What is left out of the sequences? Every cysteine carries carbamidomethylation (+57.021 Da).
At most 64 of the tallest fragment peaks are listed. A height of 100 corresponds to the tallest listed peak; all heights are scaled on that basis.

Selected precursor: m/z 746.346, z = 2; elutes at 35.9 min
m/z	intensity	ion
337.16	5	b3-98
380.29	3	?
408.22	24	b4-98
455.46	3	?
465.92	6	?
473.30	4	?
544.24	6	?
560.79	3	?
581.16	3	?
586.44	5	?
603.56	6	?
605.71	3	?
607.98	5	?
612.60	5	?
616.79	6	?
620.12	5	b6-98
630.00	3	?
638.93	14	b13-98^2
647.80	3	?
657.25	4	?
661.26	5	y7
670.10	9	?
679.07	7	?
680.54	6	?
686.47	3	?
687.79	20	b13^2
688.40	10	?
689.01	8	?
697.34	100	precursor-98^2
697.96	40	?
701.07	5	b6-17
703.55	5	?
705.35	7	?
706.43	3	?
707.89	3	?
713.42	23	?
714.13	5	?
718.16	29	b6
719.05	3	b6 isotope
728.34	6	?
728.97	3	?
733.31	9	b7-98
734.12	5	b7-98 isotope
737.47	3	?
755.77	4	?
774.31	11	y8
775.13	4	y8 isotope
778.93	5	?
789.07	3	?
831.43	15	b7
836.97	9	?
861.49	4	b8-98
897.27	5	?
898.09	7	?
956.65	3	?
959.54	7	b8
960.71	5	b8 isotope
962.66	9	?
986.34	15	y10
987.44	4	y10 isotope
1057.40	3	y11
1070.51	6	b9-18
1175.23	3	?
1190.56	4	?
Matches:
1. (pyro)-QRS(ph)APDLKESGAAV (99%)
Mods: cyclisation to pyroglutamate on the N-terminus and phosphorylation on S3
Monoisotopic mass: 1490.6766 Da
Share of listed intensity explained: 53%
Cleavages seen: 6 of 13
Protein's organism: Mus musculus
Neutral mass: 1490.677 Da

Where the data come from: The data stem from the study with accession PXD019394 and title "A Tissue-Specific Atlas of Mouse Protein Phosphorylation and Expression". The sample was obtained from Mus musculus. The sample: run type: fraction series; material: testis; extract: phosphopeptides, SCX-IMAC enrichment; fraction: 10. Proteins were cut into peptides with trypsin. For these measurements the instrument was LTQ Orbitrap and fragmentation was done by CID. MS2 resolution: low (0.5 m/z tolerance).